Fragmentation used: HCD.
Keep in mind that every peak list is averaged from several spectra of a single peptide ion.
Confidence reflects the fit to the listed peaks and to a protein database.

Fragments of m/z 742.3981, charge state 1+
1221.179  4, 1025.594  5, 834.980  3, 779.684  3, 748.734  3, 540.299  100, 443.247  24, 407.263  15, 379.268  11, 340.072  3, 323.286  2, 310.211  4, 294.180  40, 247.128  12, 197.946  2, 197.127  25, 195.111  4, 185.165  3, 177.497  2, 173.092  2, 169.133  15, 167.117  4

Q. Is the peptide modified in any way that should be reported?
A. No.

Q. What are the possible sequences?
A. TTPPVLD (prob. 0.98)

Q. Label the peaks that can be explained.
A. 167.117 = PP-CO internal; 169.133 = PV-CO internal; 195.111 = PP internal; 197.127 = PV internal; 247.128 = y(2); 294.180 = PPV internal; 310.211 = PVL internal; 407.263 = PPVL internal; 443.247 = y(4); 540.299 = y(5)

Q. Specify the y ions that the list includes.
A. y2, y4 and y5.

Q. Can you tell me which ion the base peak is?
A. m/z 540.299, ion y(5), the last 5 residues (PPVLD), charge 1+.

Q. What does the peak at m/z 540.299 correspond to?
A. The identity of the m/z 540.299 peak is y(5): the last 5 residues (PPVLD), charge 1+.